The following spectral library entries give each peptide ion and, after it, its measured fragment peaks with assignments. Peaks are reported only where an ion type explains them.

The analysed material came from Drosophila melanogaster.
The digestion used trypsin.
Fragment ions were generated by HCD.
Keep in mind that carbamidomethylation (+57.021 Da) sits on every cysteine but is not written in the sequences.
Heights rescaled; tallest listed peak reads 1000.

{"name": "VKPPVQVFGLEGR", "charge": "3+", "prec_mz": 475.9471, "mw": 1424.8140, "ms2": [[101.07, 145, "Imm-Q"], [102.06, 85, "Imm-E"], [120.08, 1000, "Imm-F"], [175.12, 173, "y1"], [232.14, 196, "y2"], [294.18, 115, "int(PPV)"], [361.18, 120, "y3"], [422.24, 225, "int(PPVQ)"], [474.27, 96, "y4"], [521.31, 100, "int(PPVQV)"], [531.29, 650, "y5"], [599.84, 120, "y11^2"], [649.41, 142, "b6"], [678.36, 583, "y6"], [748.47, 93, "b7"], [777.43, 253, "y7"], [905.49, 93, "y8"]]}
Confidence in the match: 0.99

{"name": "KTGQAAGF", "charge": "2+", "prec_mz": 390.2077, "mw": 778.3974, "ms2": [[101.07, 34, "Imm-Q"], [120.08, 985, "Imm-F"], [166.09, 1000, "y1"], [186.09, 41, "int(GQ)"], [205.10, 37, "y2-18"], [223.11, 580, "y2"], [257.13, 85, "int(GQA)"], [287.14, 58, "int(TGQ)"], [328.16, 61, "int(GQAA)"], [358.17, 54, "int(TGQA)"], [415.23, 80, "b4"], [458.27, 36, "a5"], [468.26, 46, "b5-18"], [469.24, 38, "b5-17"], [486.27, 220, "b5"], [529.31, 61, "a6"], [539.30, 52, "b6-18"], [540.28, 36, "b6-17"], [557.31, 135, "b6"], [596.32, 36, "b7-18"], [614.33, 132, "b7"]]}
Confidence in the match: 0.98

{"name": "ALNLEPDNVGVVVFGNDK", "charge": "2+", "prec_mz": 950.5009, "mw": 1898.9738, "ms2": [[120.08, 586, "Imm-F"], [157.13, 163, "a2"], [185.13, 228, "b2"], [299.17, 895, "b3"], [357.18, 238, "int(NLE)"], [384.26, 192, "a4"], [412.26, 216, "b4"], [433.21, 163, "y4"], [580.28, 351, "y5"], [679.34, 286, "y6"], [778.41, 265, "y7"], [934.50, 381, "y9"], [1359.70, 1000, "y13"]]}
Confidence in the match: 0.99